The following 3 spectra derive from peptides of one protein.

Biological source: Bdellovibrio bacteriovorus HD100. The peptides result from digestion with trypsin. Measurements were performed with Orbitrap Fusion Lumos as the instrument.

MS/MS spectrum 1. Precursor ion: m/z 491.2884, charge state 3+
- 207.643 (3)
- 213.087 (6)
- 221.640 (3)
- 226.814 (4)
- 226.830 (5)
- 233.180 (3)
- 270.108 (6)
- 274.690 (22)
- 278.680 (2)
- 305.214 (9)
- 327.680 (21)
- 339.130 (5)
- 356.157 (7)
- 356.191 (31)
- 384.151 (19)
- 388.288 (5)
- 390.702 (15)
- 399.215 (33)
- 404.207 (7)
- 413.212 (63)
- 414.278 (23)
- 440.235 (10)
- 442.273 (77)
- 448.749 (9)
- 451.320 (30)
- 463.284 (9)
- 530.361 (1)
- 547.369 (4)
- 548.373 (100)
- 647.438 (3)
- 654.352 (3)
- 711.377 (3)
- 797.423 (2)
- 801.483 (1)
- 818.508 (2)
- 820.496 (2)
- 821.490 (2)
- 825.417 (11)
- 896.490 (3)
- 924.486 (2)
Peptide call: [TMTpro]-HPDGNVPK[TMTpro]
Assignment confidence: very high
Peak assignments:
- 213.087: internal-PD
- 221.640: b1++
- 270.108: internal-PDG
- 274.690: y2++
- 305.214: tag ion
- 327.680: b3++
- 356.191: b4++
- 384.151: internal-PDGN
- 404.207: b5-H2O++
- 413.212: b5++
- 414.278: a1
- 442.273: b1
- 451.320: y1
- 530.361: y2-H2O
- 548.373: y2
- 647.438: y3
- 654.352: b3
- 711.377: b4
- 797.423: a5
- 801.483: y5-NH3
- 818.508: y5
- 825.417: b5
- 896.490: a6
- 924.486: b6

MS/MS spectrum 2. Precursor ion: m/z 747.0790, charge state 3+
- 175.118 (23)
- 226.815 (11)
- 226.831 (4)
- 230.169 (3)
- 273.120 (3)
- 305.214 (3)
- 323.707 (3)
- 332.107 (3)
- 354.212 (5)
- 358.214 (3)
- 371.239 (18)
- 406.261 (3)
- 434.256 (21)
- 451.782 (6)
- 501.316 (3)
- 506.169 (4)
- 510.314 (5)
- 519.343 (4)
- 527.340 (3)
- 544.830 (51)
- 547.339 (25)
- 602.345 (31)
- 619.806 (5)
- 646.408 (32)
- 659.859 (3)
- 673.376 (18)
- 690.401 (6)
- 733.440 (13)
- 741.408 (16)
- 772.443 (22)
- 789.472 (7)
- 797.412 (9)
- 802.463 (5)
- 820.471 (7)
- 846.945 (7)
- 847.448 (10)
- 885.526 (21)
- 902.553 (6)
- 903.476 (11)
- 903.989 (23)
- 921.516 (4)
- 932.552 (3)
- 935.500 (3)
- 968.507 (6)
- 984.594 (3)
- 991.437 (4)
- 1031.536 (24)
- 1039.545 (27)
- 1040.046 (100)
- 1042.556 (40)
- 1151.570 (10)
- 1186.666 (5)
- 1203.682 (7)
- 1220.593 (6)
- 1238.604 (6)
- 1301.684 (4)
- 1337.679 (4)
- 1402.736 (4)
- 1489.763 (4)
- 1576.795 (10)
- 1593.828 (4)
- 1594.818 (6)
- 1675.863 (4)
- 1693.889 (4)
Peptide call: [TMTpro]-EIVSSTDDSVIVYRPVR
Assignment confidence: very high
Peak assignments:
- 175.118: y1
- 305.214: tag ion
- 332.107: internal-TDD
- 354.212: y3-NH3
- 371.239: y3
- 406.261: a1
- 434.256: b1
- 451.782: y7++
- 501.316: y8++
- 510.314: y4-NH3
- 519.343: a2
- 527.340: y4
- 544.830: y9++
- 547.339: b2
- 602.345: y10++
- 646.408: b3
- 659.859: y11++
- 673.376: y5-NH3
- 690.401: y5
- 733.440: b4
- 741.408: precursor-NH3+++
- 772.443: y6-NH3
- 789.472: y6
- 797.412: y14++
- 802.463: b5-H2O
- 820.471: b5
- 846.945: y15++
- 847.448: y15++ isotope
- 885.526: y7-NH3
- 902.553: y7
- 921.516: b6
- 984.594: y8-NH3
- 1151.570: b8
- 1203.682: y10
- 1220.593: b9-H2O
- 1238.604: b9
- 1301.684: y11-NH3
- 1337.679: b10
- 1402.736: y12-NH3
- 1489.763: y13-NH3
- 1576.795: y14-NH3
- 1593.828: y14
- 1594.818: y14 isotope
- 1675.863: y15-NH3

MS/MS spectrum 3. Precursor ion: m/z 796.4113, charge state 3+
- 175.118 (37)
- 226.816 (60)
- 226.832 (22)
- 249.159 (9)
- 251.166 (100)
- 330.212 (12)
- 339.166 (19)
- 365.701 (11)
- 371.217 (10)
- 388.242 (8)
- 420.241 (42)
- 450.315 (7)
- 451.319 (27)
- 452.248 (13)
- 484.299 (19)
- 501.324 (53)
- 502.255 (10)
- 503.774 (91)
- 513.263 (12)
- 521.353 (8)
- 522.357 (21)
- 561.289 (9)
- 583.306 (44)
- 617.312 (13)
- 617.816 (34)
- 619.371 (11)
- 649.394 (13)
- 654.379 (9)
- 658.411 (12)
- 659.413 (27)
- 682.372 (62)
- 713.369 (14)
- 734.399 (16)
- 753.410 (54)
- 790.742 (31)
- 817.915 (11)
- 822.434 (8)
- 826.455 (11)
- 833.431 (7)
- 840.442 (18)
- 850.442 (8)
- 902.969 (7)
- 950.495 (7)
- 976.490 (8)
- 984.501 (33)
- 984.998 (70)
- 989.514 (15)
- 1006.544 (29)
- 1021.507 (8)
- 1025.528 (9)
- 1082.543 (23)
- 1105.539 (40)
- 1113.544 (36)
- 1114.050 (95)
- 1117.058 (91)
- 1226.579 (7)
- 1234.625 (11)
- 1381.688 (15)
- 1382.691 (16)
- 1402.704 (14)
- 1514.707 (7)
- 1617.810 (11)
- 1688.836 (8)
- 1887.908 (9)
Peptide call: [TMTpro]-DYVASQGGLADYINDIGRR
Assignment confidence: very high
Peak assignments:
- 175.118: y1
- 251.166: y4++
- 365.701: y6++
- 371.217: y3-NH3
- 388.242: y3
- 420.241: b1
- 484.299: y4-NH3
- 501.324: y4
- 503.774: y8++
- 561.289: y9++
- 583.306: b2
- 654.379: a3
- 682.372: b3
- 713.369: y6-NH3
- 753.410: b4
- 790.742: precursor-NH3+++
- 817.915: y15++
- 822.434: b5-H2O
- 826.455: y7-NH3
- 840.442: b5
- 902.969: y17++
- 950.495: b6-H2O
- 984.501: y18++
- 984.998: y18++ isotope
- 989.514: y8-NH3
- 1006.544: y8
- 1025.528: b7
- 1082.543: b8
- 1381.688: b11
- 1382.691: b11 isotope
- 1402.704: y13-NH3
- 1617.810: y15-NH3
- 1688.836: y16-NH3

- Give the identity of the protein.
  Methyl-accepting chemotaxis protein (trg, Q6MJZ4).

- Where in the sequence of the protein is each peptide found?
  DYVASQGGLADYINDIGRR (56-74), HPDGNVPK (75-82), EIVSSTDDSVIVYRPVR (145-161).

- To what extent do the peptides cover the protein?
  Sequence coverage: 44/512 residues, 9%.